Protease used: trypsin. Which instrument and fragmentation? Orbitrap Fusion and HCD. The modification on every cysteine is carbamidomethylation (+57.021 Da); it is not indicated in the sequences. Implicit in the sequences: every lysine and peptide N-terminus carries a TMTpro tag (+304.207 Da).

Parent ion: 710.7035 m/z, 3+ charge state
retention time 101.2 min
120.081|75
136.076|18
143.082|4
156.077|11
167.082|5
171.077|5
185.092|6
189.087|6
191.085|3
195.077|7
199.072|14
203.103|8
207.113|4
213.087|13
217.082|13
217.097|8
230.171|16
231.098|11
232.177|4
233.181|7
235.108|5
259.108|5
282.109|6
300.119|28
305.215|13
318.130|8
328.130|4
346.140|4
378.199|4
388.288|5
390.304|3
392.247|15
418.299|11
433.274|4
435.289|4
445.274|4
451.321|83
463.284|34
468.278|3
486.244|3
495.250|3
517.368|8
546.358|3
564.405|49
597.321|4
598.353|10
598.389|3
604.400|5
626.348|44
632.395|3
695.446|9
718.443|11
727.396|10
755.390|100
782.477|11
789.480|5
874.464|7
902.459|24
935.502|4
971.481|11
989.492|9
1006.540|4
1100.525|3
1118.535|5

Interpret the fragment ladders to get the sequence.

The neutral mass is 2129.089 Da for the 3+ precursor at m/z 710.7035.

Beginning at water plus a proton (19.018), read the y ions from the C-terminus:
y1 451.321: +432.303 = K(+304.21)
y2 564.405: +113.084 = L/I
y3 695.446: +131.041 = M
y4 782.477: +87.031 = S
From the final y ion to the whole peptide (MH+): 1347.62 = unidentified residues

The b series is read from the N-terminus and starts from a proton (1.007):
b1 392.247: +391.240 = S with the terminal +304.21
b2 463.284: +71.037 = A
b3 626.348: +163.064 = Y
b4 755.390: +129.042 = E
b5 902.459: +147.069 = F
b6 989.492: +87.033 = S
b7 1118.535: +129.043 = E

Joining the ladders at b 1118.535 and y 782.477: 230.09 = a gap that could be E + T, or M + V

So far the sequence reads SAYEFSE<230.09>SMLK, with masses in place of the unread parts. Leu and Ile weigh the same, so both are written L.

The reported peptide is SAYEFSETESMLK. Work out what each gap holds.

230.09: TE, 230.090 by calculation
Its calculated mass is 2129.085 Da, and the precursor gives 2129.089.

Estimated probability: 99%
Fragment matches: 120.081 F immonium; 136.076 Y immonium; 189.087 int. SE-28; 199.072 int. SE-18; 203.103 int. ET-28; 207.113 int. AY-28; 213.087 int. ET-18; 217.082 int. SE; 231.098 int. ET; 235.108 int. AY; 300.119 int. SET-18; 305.215 tag ion; 318.130 int. SET; 392.247 b1; 435.289 a2; 445.274 b2-18; 451.321 y1; 463.284 b2; 564.405 y2; 598.353 a3; 626.348 b3; 695.446 y3; 727.396 a4; 755.390 b4; 782.477 y4; 874.464 a5; 902.459 b5; 971.481 b6-18; 989.492 b6; 1100.525 b7-18; 1118.535 b7